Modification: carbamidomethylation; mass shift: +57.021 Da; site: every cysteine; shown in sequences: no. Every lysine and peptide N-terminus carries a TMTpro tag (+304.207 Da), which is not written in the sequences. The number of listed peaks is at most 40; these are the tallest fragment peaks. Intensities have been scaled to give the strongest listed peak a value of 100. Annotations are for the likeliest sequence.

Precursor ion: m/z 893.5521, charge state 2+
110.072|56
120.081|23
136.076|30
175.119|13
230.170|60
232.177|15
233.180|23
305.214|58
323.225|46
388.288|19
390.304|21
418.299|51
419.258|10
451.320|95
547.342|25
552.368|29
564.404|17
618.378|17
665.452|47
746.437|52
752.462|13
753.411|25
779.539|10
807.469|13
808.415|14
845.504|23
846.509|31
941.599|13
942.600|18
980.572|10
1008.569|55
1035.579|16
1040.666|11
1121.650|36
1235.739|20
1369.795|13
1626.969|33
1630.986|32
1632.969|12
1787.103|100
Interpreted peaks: 451.320 y1 | 552.368 y2 | 665.452 y3 | 941.599 y5 | 1040.666 y6 | 418.299 b1 | 547.342 b2 | 618.378 b3 | 746.437 b4 | 845.504 b5 | 1008.569 b6 | 1121.650 b7 | 390.304 a1 | 980.572 a6 | 136.076 Y immonium | 305.214 whole tag
Proposed peptides: {"IEAQVYILTK": "99%"}
Mods: only the fixed ones
Elemental formula: C71[13C]14H142N14[15N]4O22
Intensity explained: 48%
Cleavages seen: 9 of 9
From protein: Elongation factor Tu (TUFM, A0A9F2NV72)
Protein positions: 360-369
Protein's organism: Python bivittatus
Precursor neutral mass: 1785.090 Da

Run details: The sample derives from Python bivittatus. Recorded for this sample: material: heart ventricle tissue; mixed: pooled feeding timepoints (TMT multiplex). The protease here was trypsin. Mass spectrometer: Q Exactive HF-X. Peaks come from MaxQuant's processed lists, in which most multiply charged fragments are given as 1+.